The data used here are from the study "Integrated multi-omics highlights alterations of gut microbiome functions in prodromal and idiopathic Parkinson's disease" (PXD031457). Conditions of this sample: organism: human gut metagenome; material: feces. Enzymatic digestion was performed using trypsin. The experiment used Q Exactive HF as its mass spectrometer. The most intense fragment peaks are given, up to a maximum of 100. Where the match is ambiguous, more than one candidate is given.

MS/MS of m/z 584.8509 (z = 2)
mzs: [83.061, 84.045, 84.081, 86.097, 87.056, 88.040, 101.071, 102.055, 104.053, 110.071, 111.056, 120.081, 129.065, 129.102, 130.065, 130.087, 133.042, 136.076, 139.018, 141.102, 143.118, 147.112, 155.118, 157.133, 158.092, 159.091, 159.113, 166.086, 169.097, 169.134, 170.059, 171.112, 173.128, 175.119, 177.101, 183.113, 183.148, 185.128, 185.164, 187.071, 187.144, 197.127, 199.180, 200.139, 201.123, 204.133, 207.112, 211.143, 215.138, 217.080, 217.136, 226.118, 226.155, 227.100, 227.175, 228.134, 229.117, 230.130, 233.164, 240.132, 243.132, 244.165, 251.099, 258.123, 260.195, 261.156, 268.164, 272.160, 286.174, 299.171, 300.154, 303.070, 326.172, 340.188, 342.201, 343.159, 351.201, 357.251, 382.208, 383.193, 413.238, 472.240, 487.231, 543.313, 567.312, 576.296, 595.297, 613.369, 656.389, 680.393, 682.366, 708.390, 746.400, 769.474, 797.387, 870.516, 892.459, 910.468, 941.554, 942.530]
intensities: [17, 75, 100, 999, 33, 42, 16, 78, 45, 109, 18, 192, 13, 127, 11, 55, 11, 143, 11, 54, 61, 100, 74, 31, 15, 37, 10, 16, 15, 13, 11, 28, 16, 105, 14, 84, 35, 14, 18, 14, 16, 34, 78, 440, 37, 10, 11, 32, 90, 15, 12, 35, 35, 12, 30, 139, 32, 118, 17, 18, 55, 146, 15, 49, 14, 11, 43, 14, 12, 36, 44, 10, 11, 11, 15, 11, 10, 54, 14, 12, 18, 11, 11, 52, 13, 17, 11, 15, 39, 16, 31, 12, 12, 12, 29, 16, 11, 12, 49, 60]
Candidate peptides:
* NIATLIGELPK (0.99)
Modifications: none
Cleavages seen: 8 of 10
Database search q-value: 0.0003
Precursor neutral mass: 1167.687 Da
Order not fixed by the main ion series: N1-I2, G7-E8
Marked peaks:
ion	m/z
immonium L/I	86.097
a2	200.139
y2	244.165
b2	228.134
y1-H2O	129.102
y1	147.112
immonium K-NH3	84.081
int(TL)	215.138
int(LI-CO)	199.180
immonium E	102.055
immonium E-H2O	84.045
int(IG-CO)	143.118
y1-NH3	130.087
int(EL)	243.132
y3	357.251
y5	543.313
y9	941.554
int(IGE)	300.154
int(IAT-H2O)	268.164
y6	656.389
b3	299.171
int(LP-CO)	183.148
y2-H2O	226.155
int(TL-H2O)	197.127
a1	87.056
int(LP)	211.143
int(IA-CO)	157.133
int(LI)	227.175
int(IG)	171.112
int(LIGE)	413.238
int(TL-CO)	187.144
y8	870.516
int(GE)	187.071
b4-H2O	382.208
int(IA)	185.128
y5²⁺	272.160
y7	769.474
int(IAT)	286.174
b4-NH3	383.193
int(ELP)	340.188